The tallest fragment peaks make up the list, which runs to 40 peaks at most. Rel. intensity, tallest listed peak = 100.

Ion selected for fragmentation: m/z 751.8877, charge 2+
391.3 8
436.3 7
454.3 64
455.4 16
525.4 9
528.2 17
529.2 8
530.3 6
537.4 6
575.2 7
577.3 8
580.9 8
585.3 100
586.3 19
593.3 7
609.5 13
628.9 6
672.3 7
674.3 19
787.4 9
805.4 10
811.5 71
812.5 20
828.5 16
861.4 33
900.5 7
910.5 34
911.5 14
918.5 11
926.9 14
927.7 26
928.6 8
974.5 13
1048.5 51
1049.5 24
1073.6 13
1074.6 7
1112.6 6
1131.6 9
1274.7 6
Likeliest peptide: DLGGSYVLIGHSER
Reliability: probable, 90%
Modifications: none
Molecular formula: C65H103N19O22
Monoisotopic mass: 1501.7525 Da
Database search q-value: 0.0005
From protein: Triosephosphate isomerase (tpiA, Q6MP18)
Position in protein: 83-96
Organism: Bdellovibrio bacteriovorus
Residues whose order the peaks leave open: D1-L2, S12-R14
Fragment assignments:
  391.3 y3+
  528.2 y4+
  529.2 y4+ isotope
  537.4 y9++
  575.2 b6-H2O+
  580.9 y10++
  585.3 y5+
  586.3 y5+ isotope
  593.3 b6+
  609.5 y11++
  628.9 y12-H2O++
  674.3 b7-H2O+
  787.4 b8-H2O+
  805.4 b8+
  811.5 y7+
  812.5 y7+ isotope
  900.5 b9-H2O+
  910.5 y8+
  911.5 y8+ isotope
  918.5 b9+
  1073.6 y9+
  1074.6 y9+ isotope
  1112.6 b11+
  1274.7 y12+

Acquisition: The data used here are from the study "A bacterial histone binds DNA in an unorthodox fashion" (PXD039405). Conditions of this sample: organism: Bdellovibrio bacteriovorus; material: cells; extract: sucrose gradient top fraction (soluble cytosolic proteins); method: LTQ Orbitrap Velos, CID, 120 min stepped gradient. Digestion was done with trypsin. The fragmentation method was CID. Low-resolution MS/MS; allow 0.5 m/z on fragment masses.